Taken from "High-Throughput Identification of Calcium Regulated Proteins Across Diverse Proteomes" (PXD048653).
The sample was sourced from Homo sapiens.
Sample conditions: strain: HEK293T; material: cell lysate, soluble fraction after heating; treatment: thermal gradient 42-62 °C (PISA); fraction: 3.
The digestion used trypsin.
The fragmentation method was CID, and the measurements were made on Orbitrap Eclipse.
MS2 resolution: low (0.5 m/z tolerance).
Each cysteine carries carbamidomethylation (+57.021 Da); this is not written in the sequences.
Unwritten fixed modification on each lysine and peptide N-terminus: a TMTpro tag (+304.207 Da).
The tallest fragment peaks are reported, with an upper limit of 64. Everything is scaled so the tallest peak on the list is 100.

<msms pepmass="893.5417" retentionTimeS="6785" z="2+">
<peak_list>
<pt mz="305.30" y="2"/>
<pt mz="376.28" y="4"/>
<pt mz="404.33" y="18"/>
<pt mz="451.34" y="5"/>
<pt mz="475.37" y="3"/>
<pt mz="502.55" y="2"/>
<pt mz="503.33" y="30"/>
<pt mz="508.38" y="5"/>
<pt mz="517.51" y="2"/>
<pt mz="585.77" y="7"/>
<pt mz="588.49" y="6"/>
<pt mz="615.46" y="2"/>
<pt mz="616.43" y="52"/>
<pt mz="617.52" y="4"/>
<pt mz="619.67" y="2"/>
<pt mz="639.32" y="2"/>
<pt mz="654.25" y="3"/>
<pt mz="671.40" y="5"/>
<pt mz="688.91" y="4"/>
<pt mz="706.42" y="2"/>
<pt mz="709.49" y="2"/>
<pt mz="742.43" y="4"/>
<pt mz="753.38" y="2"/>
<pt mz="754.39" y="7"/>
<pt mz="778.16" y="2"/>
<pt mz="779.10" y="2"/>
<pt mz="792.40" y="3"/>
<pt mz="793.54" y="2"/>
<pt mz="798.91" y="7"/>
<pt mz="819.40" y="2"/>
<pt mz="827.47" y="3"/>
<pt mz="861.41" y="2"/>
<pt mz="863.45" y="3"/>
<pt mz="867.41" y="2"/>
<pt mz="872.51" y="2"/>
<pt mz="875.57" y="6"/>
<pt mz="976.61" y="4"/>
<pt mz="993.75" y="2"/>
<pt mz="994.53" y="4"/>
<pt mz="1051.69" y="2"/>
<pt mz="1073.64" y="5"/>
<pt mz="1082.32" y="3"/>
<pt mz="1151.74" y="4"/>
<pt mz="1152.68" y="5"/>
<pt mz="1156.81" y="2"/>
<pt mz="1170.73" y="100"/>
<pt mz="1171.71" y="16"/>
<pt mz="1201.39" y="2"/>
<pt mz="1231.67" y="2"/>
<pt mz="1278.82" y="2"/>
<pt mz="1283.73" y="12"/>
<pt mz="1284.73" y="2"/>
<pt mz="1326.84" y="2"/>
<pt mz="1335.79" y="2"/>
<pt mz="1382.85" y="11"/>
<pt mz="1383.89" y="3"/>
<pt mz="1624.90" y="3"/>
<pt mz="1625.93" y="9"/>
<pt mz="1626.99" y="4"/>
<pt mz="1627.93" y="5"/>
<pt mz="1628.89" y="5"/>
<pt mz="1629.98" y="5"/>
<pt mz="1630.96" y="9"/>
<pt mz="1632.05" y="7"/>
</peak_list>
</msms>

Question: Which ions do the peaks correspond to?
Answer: 376.28 = a1, 404.33 = b1, 451.34 = y1, 475.37 = a2, 503.33 = b2, 508.38 = y2, 588.49 = a3, 616.43 = b3, 617.52 = b3 isotope, 671.40 = y3, 742.43 = y4, 872.51 = y5-NH3, 976.61 = y6, 1073.64 = y7, 1152.68 = y8-H2O, 1170.73 = y8, 1171.71 = y8 isotope, 1278.82 = b9, 1283.73 = y9, 1284.73 = y9 isotope, 1335.79 = b10, 1382.85 = y10, 1383.89 = y10 isotope

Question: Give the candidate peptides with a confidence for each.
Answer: VVIPPSFAYGK
Probability correct: 99%
Other possibilities: -